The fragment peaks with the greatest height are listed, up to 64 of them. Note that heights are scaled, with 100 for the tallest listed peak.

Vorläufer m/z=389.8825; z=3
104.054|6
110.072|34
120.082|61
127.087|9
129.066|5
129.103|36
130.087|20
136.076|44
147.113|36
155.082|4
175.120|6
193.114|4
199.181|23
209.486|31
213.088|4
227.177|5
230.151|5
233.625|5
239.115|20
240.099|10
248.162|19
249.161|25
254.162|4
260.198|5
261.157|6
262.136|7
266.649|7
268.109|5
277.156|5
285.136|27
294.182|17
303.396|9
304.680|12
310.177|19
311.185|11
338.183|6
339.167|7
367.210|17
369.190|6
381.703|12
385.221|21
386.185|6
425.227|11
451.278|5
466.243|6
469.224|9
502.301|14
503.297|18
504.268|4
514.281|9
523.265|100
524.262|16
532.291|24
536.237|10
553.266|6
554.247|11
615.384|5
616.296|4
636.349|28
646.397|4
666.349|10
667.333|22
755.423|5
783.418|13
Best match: GPRPDIFHTK (prob. 0.99)
Molecular formula: C53H82N16O14
Error: +5.2 ppm
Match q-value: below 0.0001
Source protein: GH04973p (Dmel\CG10194, Q9VIV6)
Location: 86-95
Organism: Drosophila melanogaster
Neutral mass: 1166.626 Da
Order taken from the database: G1-P2, P4-D5
Ions assigned:
m/z 147.11: y1
m/z 248.16: y2
m/z 385.22: y3
m/z 193.11: y3^2
m/z 532.29: y4
m/z 266.65: y4^2
m/z 155.08: b2
m/z 311.19: b3
m/z 523.27: b5
m/z 262.14: b5^2
m/z 636.35: b6
m/z 783.42: b7
m/z 129.10: y1-H2O
m/z 130.09: y1-NH3
m/z 230.15: y2-H2O
m/z 367.21: y3-H2O
m/z 514.28: y4-H2O
m/z 127.09: a2
m/z 755.42: a7
m/z 213.09: int(PD)
m/z 239.12: int(HT)
m/z 254.16: int(PR)
m/z 285.14: int(FH)
m/z 369.19: int(RPD)
m/z 386.19: int(FHT)
m/z 466.24: int(PRPD)
m/z 110.07: imm. H
m/z 120.08: imm. F

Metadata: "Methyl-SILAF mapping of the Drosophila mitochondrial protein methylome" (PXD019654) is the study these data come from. The sample was taken from Drosophila melanogaster. The proteins were cleaved with trypsin. Tandem mass spectra were obtained by HCD.